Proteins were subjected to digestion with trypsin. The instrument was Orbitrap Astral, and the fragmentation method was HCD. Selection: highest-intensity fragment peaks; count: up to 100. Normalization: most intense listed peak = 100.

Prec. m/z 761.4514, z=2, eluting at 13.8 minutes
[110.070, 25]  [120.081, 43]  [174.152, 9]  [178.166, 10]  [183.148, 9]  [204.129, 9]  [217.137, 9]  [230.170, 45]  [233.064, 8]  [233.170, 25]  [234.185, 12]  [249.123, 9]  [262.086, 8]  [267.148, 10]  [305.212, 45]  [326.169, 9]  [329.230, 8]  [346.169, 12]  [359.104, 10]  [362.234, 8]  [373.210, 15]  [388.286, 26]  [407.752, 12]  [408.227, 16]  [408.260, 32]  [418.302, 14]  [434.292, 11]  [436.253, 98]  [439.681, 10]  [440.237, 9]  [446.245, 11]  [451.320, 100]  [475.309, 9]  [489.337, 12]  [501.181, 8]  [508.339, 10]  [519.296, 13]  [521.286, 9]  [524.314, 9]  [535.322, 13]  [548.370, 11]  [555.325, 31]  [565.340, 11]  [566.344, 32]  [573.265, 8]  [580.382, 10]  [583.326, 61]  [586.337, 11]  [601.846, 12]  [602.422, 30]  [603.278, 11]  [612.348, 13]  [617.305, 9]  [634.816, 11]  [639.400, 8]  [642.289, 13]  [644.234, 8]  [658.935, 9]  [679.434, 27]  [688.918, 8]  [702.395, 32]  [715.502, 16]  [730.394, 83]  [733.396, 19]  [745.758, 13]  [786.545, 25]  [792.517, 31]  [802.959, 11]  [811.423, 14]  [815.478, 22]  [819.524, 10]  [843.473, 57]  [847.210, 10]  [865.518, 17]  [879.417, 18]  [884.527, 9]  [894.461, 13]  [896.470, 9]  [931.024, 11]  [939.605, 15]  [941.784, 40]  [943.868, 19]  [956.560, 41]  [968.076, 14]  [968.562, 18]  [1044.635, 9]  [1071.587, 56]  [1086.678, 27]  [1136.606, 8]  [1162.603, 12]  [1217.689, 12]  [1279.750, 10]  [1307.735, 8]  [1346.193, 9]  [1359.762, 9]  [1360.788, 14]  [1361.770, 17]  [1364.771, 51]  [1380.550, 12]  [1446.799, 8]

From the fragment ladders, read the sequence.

From precursor m/z 761.4514 and charge 2+, the neutral mass comes to 1520.888 Da.

y series read C-terminus first; origin at water plus a proton (19.018):
y1 451.320: +432.302 = K(+304.21)
y2 566.344: +115.024 = D
y3 679.434: +113.090 = L/I
y4 792.517: +113.083 = L/I
From the end of the y ladder to the whole peptide (MH+): 729.38 = residues left unassigned

Take a proton (1.007) as the start and read the b series from the N-terminus:
b1 436.253: +435.246 = M with the terminal +304.21
b2 583.326: +147.073 = F
b3 730.394: +147.068 = F
b4 843.473: +113.079 = L/I
b5 956.560: +113.087 = L/I
b6 1071.587: +115.027 = D
Step from the last b ion to MH+ less water: 432.30 = K(+304.21)

The matching peptide is [+304.2071]-MFFLIDK[+304.2071]; 1520.892 Da is its calculated mass. The masses do not tell L from I, so that choice is not read from the ladders.

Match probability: 98%
Identified fragments: F immonium at 120.081, tag ion at 305.212, int FFL at 408.227, a_1 at 408.260, y_1-NH3 at 434.292, b_1 at 436.253, y_1 at 451.320, y_6-NH3++ at 535.322, a_2 at 555.325, y_2 at 566.344, b_2 at 583.326, y_3 at 679.434, a_3 at 702.395, b_3 at 730.394, y_4 at 792.517, a_4 at 815.478, b_4 at 843.473, b_5 at 956.560, b_6 at 1071.587